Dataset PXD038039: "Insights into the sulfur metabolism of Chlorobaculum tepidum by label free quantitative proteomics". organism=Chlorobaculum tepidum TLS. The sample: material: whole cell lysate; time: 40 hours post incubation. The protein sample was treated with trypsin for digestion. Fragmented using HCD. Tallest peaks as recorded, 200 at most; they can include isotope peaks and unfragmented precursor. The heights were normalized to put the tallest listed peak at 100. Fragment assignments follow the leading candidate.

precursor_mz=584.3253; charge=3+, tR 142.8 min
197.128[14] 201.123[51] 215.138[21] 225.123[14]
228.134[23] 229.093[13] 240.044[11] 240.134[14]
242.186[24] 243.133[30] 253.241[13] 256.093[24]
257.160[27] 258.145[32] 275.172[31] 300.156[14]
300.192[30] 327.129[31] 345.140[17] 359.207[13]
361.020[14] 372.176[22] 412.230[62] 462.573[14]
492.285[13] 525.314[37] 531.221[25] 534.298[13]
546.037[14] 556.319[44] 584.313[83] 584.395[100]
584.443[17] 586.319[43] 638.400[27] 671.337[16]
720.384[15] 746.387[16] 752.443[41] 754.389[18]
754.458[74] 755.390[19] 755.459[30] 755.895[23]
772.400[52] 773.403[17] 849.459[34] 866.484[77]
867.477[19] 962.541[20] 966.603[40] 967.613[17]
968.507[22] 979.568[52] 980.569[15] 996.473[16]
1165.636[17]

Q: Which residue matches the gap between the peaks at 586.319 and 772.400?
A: The interval measures 186.081 and matches tryptophan (W), residue mass 186.079.

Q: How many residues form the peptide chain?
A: The peptide is 15 residues long.

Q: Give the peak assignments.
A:
* 275.172 = y2
* 412.230 = y3
* 525.314 = y4
* 638.400 = y5
* 752.443 = y6
* 866.484 = y7
* 979.568 = y8
* 755.390 = y13^2+
* 242.186 = b2
* 258.145 = b5^2+
* 586.319 = b6
* 772.400 = b7
* 257.160 = y2-H2O
* 849.459 = y7-NH3
* 962.541 = y8-NH3
* 746.387 = y13-H2O^2+
* 754.389 = b7-H2O
* 228.134 = LN internal
* 229.093 = NN internal
* 345.140 = ADSA internal
* 755.895 = y13^2+ isotope
* 773.403 = b7 isotope
* 980.569 = y8 isotope

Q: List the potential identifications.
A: LKADSAWLNNLLHQK
Match confidence: 99%
Runners-up: -

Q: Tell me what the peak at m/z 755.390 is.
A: At m/z 755.390: y13^2+, corresponding to the last 13 residues (ADSAWLNNLLHQK), charge 2+.

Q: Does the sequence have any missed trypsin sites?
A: Yes; the enzyme missed 1, after K2.

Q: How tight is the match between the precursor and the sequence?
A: Theory gives m/z 584.3248; the error is then +0.8 ppm.